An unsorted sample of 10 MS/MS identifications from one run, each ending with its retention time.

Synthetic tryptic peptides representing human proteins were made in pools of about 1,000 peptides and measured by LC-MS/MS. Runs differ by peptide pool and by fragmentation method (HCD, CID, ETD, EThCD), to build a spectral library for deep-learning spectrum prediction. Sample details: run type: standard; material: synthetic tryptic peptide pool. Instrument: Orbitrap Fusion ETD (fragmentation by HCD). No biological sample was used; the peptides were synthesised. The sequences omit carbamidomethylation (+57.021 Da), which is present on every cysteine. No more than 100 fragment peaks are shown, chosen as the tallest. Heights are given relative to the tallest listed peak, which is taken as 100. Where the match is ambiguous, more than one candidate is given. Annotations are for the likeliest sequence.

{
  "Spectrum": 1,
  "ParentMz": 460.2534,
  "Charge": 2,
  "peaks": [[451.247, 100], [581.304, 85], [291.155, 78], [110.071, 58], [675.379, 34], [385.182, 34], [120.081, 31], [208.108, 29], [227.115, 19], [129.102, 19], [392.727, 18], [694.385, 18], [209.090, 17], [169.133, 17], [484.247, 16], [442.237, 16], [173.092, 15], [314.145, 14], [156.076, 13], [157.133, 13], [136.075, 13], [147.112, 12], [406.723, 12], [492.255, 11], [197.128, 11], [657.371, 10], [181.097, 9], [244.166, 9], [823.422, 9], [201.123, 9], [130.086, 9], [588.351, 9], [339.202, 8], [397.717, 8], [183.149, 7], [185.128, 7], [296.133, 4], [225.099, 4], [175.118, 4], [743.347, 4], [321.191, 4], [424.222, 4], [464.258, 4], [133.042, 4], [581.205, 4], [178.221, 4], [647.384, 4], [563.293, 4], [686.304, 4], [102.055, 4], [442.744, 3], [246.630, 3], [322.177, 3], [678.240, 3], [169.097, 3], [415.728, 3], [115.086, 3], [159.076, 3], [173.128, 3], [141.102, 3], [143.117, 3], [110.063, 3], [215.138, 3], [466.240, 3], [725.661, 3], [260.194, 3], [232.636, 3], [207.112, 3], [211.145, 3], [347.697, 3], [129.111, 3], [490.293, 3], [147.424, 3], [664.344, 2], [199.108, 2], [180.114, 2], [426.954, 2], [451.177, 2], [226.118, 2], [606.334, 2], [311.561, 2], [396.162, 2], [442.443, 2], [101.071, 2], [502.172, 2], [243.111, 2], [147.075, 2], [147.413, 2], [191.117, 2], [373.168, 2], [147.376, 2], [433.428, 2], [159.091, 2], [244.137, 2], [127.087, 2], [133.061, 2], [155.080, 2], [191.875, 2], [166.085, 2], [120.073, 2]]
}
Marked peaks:
  227.115 y2 +HA
  314.145 y3 +S
  385.182 y4 +A
  484.247 y5 +V
  581.304 y6 +P
  291.155 y6++
  694.385 y7 +I
  347.697 y7++
  226.118 b2 +QP
  339.202 b3 +I
  415.728 b8++
  296.133 y3-H2O
  466.240 y5-H2O
  563.293 y6-H2O
  208.108 b2-H2O
  209.090 b2-NH3
  321.191 b3-H2O
  322.177 b3-NH3
  588.351 b6-H2O
  675.379 b7-H2O
  406.723 b8-H2O++
  101.071 a1
  451.247 parent-H2O++
  159.076 internal-AS
  169.133 internal-PV-CO
  183.149 internal-PI-CO
  197.128 internal-PV
  211.145 internal-PI
  225.099 internal-SH
  492.255 internal-PVASH
  110.071 imm. H
ID: QPIPVASHA (confident)
Recorded at 21.5 min

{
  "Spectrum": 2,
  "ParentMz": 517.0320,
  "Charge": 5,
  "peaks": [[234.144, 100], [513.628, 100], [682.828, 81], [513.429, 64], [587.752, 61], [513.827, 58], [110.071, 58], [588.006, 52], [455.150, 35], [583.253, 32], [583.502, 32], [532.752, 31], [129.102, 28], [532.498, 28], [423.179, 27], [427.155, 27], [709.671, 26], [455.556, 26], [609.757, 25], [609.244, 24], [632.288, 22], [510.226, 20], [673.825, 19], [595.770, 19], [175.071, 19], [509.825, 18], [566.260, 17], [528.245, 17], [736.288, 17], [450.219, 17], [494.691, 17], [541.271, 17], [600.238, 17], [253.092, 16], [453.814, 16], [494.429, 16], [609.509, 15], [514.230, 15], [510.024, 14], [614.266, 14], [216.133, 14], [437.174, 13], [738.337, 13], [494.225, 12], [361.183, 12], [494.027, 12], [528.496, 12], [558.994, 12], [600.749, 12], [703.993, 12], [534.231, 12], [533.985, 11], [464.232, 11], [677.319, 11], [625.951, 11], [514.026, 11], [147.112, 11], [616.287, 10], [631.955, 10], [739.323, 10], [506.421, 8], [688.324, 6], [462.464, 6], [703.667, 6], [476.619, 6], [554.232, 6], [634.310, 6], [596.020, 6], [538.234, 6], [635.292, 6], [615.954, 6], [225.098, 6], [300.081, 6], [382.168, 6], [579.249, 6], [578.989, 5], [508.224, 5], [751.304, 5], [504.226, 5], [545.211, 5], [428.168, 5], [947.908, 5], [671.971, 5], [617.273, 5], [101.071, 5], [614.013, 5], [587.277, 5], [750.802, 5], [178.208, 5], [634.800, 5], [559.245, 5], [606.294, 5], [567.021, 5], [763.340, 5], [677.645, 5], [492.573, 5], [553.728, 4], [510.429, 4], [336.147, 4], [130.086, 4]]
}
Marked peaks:
  147.112 y1 +K
  234.144 y2 +S
  450.219 y4 +TD
  587.277 y5 +H
  688.324 y6 +T
  541.271 y9++ +HQK
  361.183 y9+++
  634.310 y11++ +GE
  682.828 y12++ +P
  455.556 y12+++
  615.954 y16+++
  677.319 y18+++ +PS
  709.671 y19+++ +P
  476.619 y21^5 +DH
  494.027 y22^5 +S
  455.150 b4
  736.288 b7 +PPS
  437.174 b8++ +H
  494.691 b9++ +D
  545.211 b10++ +T
  609.244 b11++ +Q
  750.802 b14++ +PGE
  129.102 y1-H2O
  130.086 y1-NH3
  216.133 y2-H2O
  464.232 y8-NH3++
  532.752 y9-NH3++
  673.825 y12-H2O++
  738.337 y13-NH3++
  300.081 b3-H2O
  428.168 b8-H2O++
  600.238 b11-H2O++
  175.071 a2
  427.155 a4
  513.429 parent-H2O^5
  513.628 parent-NH3^5
  225.098 internal-SH
  253.092 internal-DH
  534.231 internal-PPSHD
  101.071 imm. Q
  110.071 imm. H
  494.225 y22^5 M+1
  494.429 y22^5 M+2
  513.827 parent-NH3^5 M+1
  514.026 parent-NH3^5 M+2
  514.230 parent-NH3^5 M+3
  600.749 b11-H2O++ M+1
  616.287 y16+++ M+1
  677.645 y18+++ M+1
  751.304 b14++ M+1
ID: DSDHPPSHDTQPGEHQKTHTDSK (confident)
Recorded at 7.7 min

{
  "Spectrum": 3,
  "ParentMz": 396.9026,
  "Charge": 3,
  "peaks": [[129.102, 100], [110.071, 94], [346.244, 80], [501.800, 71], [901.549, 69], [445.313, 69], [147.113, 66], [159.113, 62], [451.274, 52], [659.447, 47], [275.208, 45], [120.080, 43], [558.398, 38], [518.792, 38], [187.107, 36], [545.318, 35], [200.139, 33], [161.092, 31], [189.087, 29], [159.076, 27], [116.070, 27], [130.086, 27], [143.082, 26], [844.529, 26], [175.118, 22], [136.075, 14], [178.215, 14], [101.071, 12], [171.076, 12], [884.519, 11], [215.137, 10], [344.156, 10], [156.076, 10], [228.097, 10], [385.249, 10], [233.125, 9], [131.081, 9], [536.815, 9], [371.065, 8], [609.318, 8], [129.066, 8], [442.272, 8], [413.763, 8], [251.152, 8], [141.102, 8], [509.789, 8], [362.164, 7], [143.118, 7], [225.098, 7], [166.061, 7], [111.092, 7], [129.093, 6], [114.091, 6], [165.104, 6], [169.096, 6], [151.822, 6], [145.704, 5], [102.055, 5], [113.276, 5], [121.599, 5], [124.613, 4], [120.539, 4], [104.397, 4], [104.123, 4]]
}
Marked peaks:
  147.113 y1 +K
  275.208 y2 +K
  346.244 y3 +A
  445.313 y4 +V
  558.398 y5 +L
  659.447 y6 +T
  844.529 y8 +GQ
  901.549 y9 +G
  451.274 y9++
  501.800 y10++ +T
  545.318 y11++ +S
  187.107 b2 +VS
  129.102 y1-H2O
  130.086 y1-NH3
  385.249 y7-H2O++
  413.763 y8-H2O++
  884.519 y9-NH3
  442.272 y9-H2O++
  169.096 b2-H2O
  159.113 a2
  131.081 internal-TG-CO
  159.076 internal-TG
  161.092 internal-ST-CO
  171.076 internal-ST-H2O
  189.087 internal-ST
  200.139 internal-AK
  215.137 internal-TL
  344.156 internal-TGGQ
  101.071 imm. Q
ID: VSTGGQTLVAKK (confident)
Recorded at 14.4 min

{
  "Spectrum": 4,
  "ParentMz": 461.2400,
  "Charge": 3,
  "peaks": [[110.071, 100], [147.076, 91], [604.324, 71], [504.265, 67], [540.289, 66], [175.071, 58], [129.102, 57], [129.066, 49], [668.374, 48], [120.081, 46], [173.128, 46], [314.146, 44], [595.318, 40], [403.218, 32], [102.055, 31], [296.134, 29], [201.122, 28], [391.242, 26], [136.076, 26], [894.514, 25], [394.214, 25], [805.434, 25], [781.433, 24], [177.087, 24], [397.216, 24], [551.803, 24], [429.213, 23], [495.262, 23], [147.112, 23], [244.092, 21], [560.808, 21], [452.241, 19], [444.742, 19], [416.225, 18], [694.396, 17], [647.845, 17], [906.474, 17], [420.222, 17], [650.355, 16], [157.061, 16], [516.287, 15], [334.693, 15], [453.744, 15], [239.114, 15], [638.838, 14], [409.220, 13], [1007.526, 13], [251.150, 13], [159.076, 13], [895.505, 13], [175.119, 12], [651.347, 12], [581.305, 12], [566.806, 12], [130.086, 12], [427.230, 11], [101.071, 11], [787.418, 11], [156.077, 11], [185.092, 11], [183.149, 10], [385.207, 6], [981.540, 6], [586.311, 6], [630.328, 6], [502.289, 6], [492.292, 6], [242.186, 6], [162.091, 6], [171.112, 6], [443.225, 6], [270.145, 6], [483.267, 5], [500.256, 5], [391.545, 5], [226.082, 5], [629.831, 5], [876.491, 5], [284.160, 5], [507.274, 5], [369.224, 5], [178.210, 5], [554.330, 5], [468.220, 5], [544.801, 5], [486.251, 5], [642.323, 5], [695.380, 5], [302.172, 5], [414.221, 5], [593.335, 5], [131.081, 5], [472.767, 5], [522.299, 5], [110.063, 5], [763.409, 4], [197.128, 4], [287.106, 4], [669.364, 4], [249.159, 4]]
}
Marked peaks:
  177.087 y2 +TG
  314.146 y3 +H
  427.230 y4 +I
  668.374 y6 +QI
  334.693 y6++
  805.434 y7 +H
  403.218 y7++
  906.474 y8 +T
  453.744 y8++
  1007.526 y9 +T
  504.265 y9++
  560.808 y10++ +L
  604.324 y11++ +S
  647.845 y12++ +S
  175.071 b2 +SS
  159.076 y2-H2O
  296.134 y3-H2O
  409.220 y4-H2O
  522.299 y5-H2O
  650.355 y6-H2O
  651.347 y6-NH3
  787.418 y7-H2O
  394.214 y7-H2O++
  444.742 y8-H2O++
  495.262 y9-H2O++
  551.803 y10-H2O++
  595.318 y11-H2O++
  638.838 y12-H2O++
  157.061 b2-H2O
  244.092 b3-H2O
  147.076 a2
  173.128 internal-SL-CO
  201.122 internal-SL
  239.114 internal-TH
  251.150 internal-IH
  284.160 internal-SLT-H2O
  302.172 internal-SLT
  468.220 internal-TTHQ
  492.292 internal-HQII
  101.071 imm. Q
  110.071 imm. H
ID: SSSLTTHQIIHTG (confident)
Recorded at 22.5 min

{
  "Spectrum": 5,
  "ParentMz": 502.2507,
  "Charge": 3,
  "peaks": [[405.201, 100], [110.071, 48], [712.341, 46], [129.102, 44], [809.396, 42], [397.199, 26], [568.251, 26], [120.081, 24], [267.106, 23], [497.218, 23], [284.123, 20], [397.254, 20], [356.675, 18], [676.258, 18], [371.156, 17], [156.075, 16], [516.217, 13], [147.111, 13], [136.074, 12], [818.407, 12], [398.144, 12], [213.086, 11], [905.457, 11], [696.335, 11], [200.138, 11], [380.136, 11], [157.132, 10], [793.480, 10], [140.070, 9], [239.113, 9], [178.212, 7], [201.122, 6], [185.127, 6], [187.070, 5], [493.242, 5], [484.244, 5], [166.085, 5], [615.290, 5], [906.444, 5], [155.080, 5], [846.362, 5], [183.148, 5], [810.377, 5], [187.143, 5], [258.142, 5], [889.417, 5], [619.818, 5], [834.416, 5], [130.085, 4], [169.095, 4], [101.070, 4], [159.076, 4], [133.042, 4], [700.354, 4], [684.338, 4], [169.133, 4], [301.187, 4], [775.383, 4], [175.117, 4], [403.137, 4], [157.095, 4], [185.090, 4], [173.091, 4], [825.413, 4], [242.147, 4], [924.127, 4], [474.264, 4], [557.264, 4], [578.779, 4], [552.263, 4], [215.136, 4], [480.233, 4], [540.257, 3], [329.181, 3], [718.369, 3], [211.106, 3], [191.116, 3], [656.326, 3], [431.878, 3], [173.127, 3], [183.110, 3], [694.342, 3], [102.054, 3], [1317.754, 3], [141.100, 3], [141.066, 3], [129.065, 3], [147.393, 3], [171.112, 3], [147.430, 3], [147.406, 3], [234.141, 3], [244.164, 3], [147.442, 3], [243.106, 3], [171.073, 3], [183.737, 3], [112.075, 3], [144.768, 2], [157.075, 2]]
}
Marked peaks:
  156.075 y1 +H
  243.106 y2 +S
  403.137 y3 +C
  516.217 y4 +I
  615.290 y5 +V
  712.341 y6 +P
  356.675 y6++
  809.396 y7 +P
  405.201 y7++
  619.818 y11++
  684.338 y12++ +E
  267.106 b2 +HE
  398.144 b3 +M
  497.218 b4 +V
  568.251 b5 +A
  696.335 b6 +K
  397.199 b7++ +P
  694.342 y6-H2O
  380.136 b3-H2O
  775.383 b7-H2O
  239.113 a2
  540.257 a5
  171.112 internal-VA
  200.138 internal-AK
  557.264 internal-PVICS
  102.054 imm. E
  110.071 imm. H
  133.042 imm. C(cam)
  157.075 y1 M+1
ID: HEMVAKPPVICSH (confident)
Recorded at 22.3 min

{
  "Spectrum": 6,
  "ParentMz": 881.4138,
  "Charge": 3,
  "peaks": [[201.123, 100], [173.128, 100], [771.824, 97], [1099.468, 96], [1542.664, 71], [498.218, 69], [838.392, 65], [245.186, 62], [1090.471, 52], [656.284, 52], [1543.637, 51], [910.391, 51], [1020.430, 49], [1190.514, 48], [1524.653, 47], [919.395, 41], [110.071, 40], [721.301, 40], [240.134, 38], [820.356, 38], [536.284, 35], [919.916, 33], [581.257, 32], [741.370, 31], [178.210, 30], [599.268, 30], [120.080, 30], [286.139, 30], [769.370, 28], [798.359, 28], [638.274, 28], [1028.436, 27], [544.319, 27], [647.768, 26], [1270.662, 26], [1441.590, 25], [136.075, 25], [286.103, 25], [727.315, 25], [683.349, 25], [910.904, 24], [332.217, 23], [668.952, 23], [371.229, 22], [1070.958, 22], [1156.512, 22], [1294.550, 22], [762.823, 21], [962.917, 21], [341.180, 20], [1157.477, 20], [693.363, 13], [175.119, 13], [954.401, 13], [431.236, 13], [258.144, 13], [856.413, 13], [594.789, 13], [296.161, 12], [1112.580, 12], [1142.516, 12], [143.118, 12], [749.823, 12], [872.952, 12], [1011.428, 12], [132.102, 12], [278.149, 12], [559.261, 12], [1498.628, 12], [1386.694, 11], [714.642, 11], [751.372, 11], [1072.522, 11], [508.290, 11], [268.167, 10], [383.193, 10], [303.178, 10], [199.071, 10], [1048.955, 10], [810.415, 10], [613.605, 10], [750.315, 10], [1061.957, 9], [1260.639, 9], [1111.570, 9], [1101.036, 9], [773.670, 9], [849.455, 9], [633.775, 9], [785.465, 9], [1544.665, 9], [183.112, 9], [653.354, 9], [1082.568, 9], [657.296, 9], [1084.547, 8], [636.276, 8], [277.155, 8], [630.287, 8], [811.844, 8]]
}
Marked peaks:
  132.102 y1 +L
  245.186 y2 +L
  332.217 y3 +S
  286.139 b3 +LGD
  536.284 b5 +IH
  683.349 b6 +F
  1028.436 b9 +DDD
  1157.477 b10 +E
  1294.550 b11 +H
  647.768 b11++
  1441.590 b12 +F
  721.301 b12++
  1542.664 b13 +T
  771.824 b13++
  820.356 b14++ +P
  919.395 b16++ +PT
  962.917 b17++ +S
  1020.430 b18++ +D
  1070.958 b19++ +T
  1099.468 b20++ +G
  1082.568 y11-H2O
  856.413 y16-H2O++
  1524.653 b13-H2O
  762.823 b13-H2O++
  910.391 b16-H2O++
  1011.428 b18-H2O++
  1061.957 b19-H2O++
  1090.471 b20-H2O++
  1190.514 b22-H2O++
  143.118 a2
  258.144 a3
  508.290 a5
  173.128 internal-IS-CO
  183.112 internal-IS-H2O
  201.123 internal-IS
  278.149 internal-TPP-H2O
  296.161 internal-TPP
  371.229 internal-GISL
  383.193 internal-PPTS
  498.218 internal-PPTSD
  599.268 internal-PPTSDT
  110.071 imm. H
  120.080 imm. F
  910.904 b16-H2O++ M+1
ID: LGDIHFDDDEHFTPPTSDTGISLL (confident)
Recorded at 49.2 min

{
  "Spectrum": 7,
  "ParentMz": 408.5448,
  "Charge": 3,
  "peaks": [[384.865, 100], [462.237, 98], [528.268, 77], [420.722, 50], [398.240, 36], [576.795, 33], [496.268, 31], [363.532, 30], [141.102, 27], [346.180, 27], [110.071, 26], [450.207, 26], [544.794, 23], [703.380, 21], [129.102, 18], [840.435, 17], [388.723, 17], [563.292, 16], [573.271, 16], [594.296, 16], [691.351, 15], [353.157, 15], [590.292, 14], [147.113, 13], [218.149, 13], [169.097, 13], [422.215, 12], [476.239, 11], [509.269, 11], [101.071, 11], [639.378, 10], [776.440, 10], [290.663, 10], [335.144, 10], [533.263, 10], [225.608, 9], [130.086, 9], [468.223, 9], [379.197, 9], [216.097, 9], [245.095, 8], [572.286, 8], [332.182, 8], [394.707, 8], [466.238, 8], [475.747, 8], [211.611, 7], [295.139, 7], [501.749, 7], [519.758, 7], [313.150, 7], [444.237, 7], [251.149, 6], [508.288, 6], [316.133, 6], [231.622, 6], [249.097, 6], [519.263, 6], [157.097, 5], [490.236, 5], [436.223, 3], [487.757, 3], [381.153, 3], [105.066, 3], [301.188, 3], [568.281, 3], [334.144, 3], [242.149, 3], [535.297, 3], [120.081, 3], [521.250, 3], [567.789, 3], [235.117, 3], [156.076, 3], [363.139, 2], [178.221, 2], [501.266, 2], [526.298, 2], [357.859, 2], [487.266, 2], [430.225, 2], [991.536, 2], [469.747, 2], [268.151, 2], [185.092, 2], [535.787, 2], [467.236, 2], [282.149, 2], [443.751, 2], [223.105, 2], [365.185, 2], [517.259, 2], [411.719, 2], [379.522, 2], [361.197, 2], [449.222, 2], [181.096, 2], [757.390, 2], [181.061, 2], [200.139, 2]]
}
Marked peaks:
  147.113 y1 +K
  218.149 y2 +A
  365.185 y3 +M(+15.99)
  462.237 y4 +P
  231.622 y4++
  590.292 y5 +Q
  703.380 y6 +L
  840.435 y7 +H
  420.722 y7++
  528.268 y9++ +SQ
  576.795 y10++ +P
  384.865 y10+++
  169.097 b2 +AP
  521.250 b5 +SQH
  430.225 b8++ +LQP
  129.102 y1-H2O
  130.086 y1-NH3
  200.139 y2-H2O
  301.188 y3-CH4SO
  398.240 y4-CH4SO
  526.298 y5-CH4SO
  573.271 y5-NH3
  639.378 y6-CH4SO
  776.440 y7-CH4SO
  388.723 y7-CH4SO++
  476.239 y8-NH3++
  991.536 y9-CH4SO
  496.268 y9-CH4SO++
  519.263 y9-H2O++
  519.758 y9-NH3++
  544.794 y10-CH4SO++
  567.789 y10-H2O++
  568.281 y10-NH3++
  141.102 a2
  157.097 internal-PS-CO
  185.092 internal-PS
  216.097 internal-SQ
  242.149 internal-LQ
  245.095 internal-PM(+15.99)
  251.149 internal-HL
  295.139 internal-PSQ-H2O
  313.150 internal-PSQ
  316.133 internal-PM(+15.99)A
  335.144 internal-SQH-H2O
  353.157 internal-SQH
  450.207 internal-PSQH
  466.238 internal-SQHL
  563.292 internal-PSQHL
  691.351 internal-PSQHLQ
  101.071 imm. Q
  110.071 imm. H
  467.236 internal-SQHL M+1
ID: APSQHLQPM(+15.99)AK (confident)
Recorded at 10.7 min

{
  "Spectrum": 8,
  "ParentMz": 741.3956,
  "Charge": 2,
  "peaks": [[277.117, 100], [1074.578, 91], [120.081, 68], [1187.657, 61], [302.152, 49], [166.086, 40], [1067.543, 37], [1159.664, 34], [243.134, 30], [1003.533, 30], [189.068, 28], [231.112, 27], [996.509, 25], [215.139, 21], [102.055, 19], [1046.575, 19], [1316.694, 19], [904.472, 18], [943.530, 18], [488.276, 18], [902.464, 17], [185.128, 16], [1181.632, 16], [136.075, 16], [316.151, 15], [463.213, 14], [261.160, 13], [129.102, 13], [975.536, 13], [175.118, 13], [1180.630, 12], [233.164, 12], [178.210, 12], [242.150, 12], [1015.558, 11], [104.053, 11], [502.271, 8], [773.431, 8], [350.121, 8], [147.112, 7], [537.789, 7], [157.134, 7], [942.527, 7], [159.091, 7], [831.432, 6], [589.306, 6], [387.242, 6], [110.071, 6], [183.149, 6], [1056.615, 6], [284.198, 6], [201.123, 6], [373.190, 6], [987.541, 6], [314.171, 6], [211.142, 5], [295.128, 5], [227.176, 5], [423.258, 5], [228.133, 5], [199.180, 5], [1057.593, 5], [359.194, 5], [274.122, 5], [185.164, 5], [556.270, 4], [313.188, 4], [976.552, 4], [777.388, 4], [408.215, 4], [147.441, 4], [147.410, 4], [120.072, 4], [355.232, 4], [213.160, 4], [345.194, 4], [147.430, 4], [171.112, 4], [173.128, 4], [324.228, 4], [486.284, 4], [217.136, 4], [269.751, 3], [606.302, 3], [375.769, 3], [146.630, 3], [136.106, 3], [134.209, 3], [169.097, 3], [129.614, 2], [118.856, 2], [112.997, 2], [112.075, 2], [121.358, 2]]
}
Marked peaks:
  166.086 y1 +F
  295.128 y2 +E
  408.215 y3 +L
  996.509 y8
  1067.543 y9 +A
  1180.630 y10 +L
  189.068 b2 +MG
  302.152 b3 +L
  904.472 b8
  1003.533 b9 +V
  502.271 b9++
  1074.578 b10 +A
  537.789 b10++
  1187.657 b11 +L
  1316.694 b12 +E
  277.117 y2-H2O
  831.432 y7-H2O
  975.536 a9
  1046.575 a10
  1159.664 a11
  157.134 internal-LA-CO
  171.112 internal-GL
  185.128 internal-LA
  199.180 internal-LL-CO
  215.139 internal-LE-CO
  227.176 internal-LL
  243.134 internal-LE
  284.198 internal-GLL
  314.171 internal-ALE
  355.232 internal-GLLA
  102.055 imm. E
  104.053 imm. M
  120.081 imm. F
  976.552 a9 M+1
  1181.632 y10 M+1
ID: MGLLAFRDVALEF (confident)
Recorded at 57.5 min

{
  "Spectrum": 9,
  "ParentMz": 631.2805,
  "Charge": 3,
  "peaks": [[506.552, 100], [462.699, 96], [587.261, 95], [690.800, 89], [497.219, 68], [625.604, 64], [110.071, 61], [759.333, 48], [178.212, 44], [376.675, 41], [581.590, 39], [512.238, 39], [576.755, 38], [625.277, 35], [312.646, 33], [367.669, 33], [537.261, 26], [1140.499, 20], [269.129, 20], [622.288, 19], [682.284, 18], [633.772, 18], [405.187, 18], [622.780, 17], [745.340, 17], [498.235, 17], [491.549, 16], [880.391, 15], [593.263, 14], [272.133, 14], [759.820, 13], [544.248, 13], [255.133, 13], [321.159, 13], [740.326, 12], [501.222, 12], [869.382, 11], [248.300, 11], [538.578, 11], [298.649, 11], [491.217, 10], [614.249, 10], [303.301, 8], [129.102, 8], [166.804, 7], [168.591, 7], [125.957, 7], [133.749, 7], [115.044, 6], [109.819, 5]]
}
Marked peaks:
  512.238 y4
  740.326 y6 +NN
  869.382 y7 +E
  1140.499 y10 +GDV
  272.133 b2 +RD
  537.261 b4 +QH
  269.129 b4++
  312.646 b5++ +S
  376.675 b6++ +Q
  405.187 b7++ +G
  462.699 b8++ +D
  576.755 b10++ +VE
  633.772 b11++ +N
  690.800 b12++ +N
  759.333 b13++ +H
  880.391 b15++ +IE
  367.669 b6-H2O++
  682.284 b12-NH3++
  625.277 parent-H2O+++
  625.604 parent-NH3+++
  110.071 imm. H
ID: RDQHSQGDVENNHIEN (confident)
Recorded at 11.0 min

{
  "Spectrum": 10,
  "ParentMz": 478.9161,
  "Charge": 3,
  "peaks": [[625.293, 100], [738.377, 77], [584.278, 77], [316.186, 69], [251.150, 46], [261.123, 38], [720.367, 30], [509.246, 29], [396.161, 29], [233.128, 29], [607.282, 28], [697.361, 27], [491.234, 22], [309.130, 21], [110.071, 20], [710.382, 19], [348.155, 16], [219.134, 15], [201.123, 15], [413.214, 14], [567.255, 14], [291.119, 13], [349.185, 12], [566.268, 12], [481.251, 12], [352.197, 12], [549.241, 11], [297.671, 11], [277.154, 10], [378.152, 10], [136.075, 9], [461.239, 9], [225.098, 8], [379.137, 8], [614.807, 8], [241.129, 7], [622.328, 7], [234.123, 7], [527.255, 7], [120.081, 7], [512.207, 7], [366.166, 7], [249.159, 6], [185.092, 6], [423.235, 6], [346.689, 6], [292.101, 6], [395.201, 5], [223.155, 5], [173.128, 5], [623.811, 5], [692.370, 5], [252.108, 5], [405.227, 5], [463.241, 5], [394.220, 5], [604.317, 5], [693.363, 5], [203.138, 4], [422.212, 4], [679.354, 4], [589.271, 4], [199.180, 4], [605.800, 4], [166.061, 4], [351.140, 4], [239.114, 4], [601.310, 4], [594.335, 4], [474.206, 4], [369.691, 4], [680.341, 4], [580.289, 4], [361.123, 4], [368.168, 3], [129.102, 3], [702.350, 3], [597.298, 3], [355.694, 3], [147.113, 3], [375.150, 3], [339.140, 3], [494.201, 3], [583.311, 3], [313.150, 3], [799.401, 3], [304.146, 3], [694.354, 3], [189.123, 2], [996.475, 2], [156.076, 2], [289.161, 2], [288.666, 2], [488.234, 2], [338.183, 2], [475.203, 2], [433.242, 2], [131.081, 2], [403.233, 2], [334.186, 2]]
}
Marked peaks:
  189.123 y2 +LG
  413.214 y4 +HS
  527.255 y5 +N
  584.278 y6 +G
  697.361 y7 +L
  349.185 y7++
  463.241 y9++ +DL
  251.150 b2 +LH
  352.197 b3 +T
  423.235 b4 +A
  625.293 b6 +SD
  313.150 b6++
  738.377 b7 +L
  369.691 b7++
  623.811 b12++
  395.201 y4-H2O
  509.246 y5-H2O
  566.268 y6-H2O
  567.255 y6-NH3
  679.354 y7-H2O
  334.186 b3-H2O
  405.227 b4-H2O
  607.282 b6-H2O
  304.146 b6-H2O++
  720.367 b7-H2O
  614.807 b12-H2O++
  223.155 a2
  597.298 a6
  710.382 a7
  173.128 internal-SL-CO
  201.123 internal-SL
  225.098 internal-HS
  239.114 internal-HT
  252.108 internal-NH
  309.130 internal-GNH
  338.183 internal-HSL
  339.140 internal-NHS
  375.150 internal-TASD
  396.161 internal-GNHS
  422.212 internal-LGNH
  110.071 imm. H
ID: LHTASDLLGNHSLG (confident)
Recorded at 32.0 min